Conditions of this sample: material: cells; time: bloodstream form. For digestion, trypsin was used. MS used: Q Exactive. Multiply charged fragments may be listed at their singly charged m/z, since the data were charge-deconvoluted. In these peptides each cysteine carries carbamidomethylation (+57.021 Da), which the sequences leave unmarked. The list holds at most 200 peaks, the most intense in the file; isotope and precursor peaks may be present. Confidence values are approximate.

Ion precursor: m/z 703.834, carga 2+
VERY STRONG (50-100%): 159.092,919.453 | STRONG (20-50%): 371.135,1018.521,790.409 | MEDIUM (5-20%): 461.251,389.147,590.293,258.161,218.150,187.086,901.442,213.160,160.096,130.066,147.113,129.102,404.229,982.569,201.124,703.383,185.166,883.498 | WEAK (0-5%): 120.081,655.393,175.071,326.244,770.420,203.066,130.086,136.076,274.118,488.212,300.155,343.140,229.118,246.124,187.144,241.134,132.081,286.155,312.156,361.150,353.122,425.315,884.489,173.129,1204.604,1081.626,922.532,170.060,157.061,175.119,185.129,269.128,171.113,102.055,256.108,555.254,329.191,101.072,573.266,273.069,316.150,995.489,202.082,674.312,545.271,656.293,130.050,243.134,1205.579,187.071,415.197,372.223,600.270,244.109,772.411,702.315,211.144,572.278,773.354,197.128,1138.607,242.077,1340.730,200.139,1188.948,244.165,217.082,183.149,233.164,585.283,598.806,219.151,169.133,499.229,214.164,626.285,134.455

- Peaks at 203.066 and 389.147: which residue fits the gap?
  gap=186.081; residue=tryptophan (W); residue mass=186.079

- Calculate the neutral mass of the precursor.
  1405.653 Da, from (m/z − 1.00728) × 2.

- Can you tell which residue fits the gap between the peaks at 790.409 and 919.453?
  The spacing of 129.044 matches glutamate (E), whose residue mass is 129.043.

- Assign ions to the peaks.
  y1 +K (147.113) | y2 +A (218.150) | y3 +W (404.229) | y4 +G (461.251) | y5 +E (590.293) | y7 +SL (790.409) | y8 +E (919.453) | y9 +V (1018.521) | y10 +W (1204.604) | b2 +DS (203.066) | b3 +W (389.147) | b4 +V (488.212) | y1-H2O (129.102) | y1-NH3 (130.086) | y2-H2O (200.139) | y2-NH3 (201.124) | y5-H2O (572.278) | y5-NH3 (573.266) | y8-H2O (901.442) | b3-H2O (371.135) | a2 (175.071) | a3 (361.150) | EG internal (187.071) | ES internal (217.082) | VE internal (229.118) | LE internal (243.134) | GW internal (244.109) | SW-CO internal (246.124) | SW-H2O internal (256.108) | WV-CO internal (258.161) | SW internal (274.118) | WV internal (286.155) | LEG internal (300.155) | VES internal (316.150) | WVE internal (415.197) | imm(E) (102.055) | imm(W) (159.092) | imm(W) M+1 (160.096) | y2 M+1 (219.151)

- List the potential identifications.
  DSWVESLEGWAK
Conf.: very strong